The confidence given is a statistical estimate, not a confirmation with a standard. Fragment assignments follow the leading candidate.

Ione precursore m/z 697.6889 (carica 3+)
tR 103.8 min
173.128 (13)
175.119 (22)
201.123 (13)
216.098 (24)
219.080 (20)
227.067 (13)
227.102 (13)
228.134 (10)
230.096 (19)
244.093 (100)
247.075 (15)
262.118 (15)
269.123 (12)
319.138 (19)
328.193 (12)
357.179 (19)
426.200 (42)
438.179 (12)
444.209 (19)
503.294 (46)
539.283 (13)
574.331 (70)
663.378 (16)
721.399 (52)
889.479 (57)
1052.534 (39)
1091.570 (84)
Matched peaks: 175.119 is y1; 503.294 is y5; 574.331 is y6; 721.399 is y7; 1091.570 is y10; 244.093 is b2; 357.179 is b3; 444.209 is b4; 227.067 is b2-NH3; 426.200 is b4-H2O; 539.283 is b5-H2O; 216.098 is a2; 173.128 is internal IS-CO; 201.123 is internal IS; 227.102 is internal EP
Peptide: DQISIVSQEPC[Carbamidomethyl]LFAGTIGR
Est. probability: 0.90
Modifications: carbamidomethylation on C11
Calculated monoisotopic mass: 2090.0466 Da
Explained intensity: 69%
Cleavages seen: 8 of 18
From protein: ABC transporter (THAPSDRAFT_22016, B8BWG8)
Measured neutral mass: 2090.045 Da
Order taken from the database: D1-Q2, I5-E9, P10-L12, G15-G18

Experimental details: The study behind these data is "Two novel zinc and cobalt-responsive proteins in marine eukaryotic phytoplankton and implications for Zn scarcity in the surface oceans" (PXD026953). Recorded for this sample: organism: Thalassiosira pseudonana; strain: CCMP1335; material: whole cells; treatment: cobalt added (no zinc); time: log phase; medium: EDTA-buffered trace metal seawater medium. Enzymatic digestion was performed using trypsin. Mass spectrometer used: Q Exactive.